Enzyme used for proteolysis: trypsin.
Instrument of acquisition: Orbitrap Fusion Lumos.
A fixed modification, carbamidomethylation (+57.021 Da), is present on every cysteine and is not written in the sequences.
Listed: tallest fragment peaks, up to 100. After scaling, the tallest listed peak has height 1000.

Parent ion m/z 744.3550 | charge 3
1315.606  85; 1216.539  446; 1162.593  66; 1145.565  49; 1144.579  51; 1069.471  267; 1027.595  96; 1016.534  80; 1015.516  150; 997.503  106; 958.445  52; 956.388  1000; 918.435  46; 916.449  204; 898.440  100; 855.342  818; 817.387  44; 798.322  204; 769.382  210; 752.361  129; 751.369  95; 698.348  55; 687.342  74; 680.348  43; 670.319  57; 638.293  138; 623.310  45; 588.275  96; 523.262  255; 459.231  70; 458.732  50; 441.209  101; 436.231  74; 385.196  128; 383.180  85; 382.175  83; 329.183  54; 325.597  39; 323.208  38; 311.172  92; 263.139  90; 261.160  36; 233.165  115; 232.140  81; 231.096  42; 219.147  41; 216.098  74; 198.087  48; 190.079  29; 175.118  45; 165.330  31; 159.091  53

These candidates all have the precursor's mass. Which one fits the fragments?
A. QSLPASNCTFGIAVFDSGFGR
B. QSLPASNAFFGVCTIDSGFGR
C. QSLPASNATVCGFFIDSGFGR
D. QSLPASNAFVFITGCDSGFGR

D fits best.

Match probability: 0.99
Assigned peaks: y(1) (175.118) | b(2)-H2O (198.087) | b(2) (216.098) | y(2) (232.140) | internal FI-CO (233.165) | internal FI (261.160) | b(3)-H2O (311.172) | b(3) (329.183) | y(4) (436.231) | internal PASNA (441.209) | y(5) (523.262) | internal PASNAF (588.275) | y(6) (638.293) | b(7) (698.348) | b(8)-H2O (751.369) | b(8)-NH3 (752.361) | b(8) (769.382) | y(7) (798.322) | y(8) (855.342) | b(9)-H2O (898.440) | b(9) (916.449) | y(9) (956.388) | b(10)-H2O (997.503) | b(10) (1015.516) | y(10) (1069.471) | b(11)-H2O (1144.579) | b(11)-NH3 (1145.565) | b(11) (1162.593) | y(11) (1216.539) | y(12) (1315.606)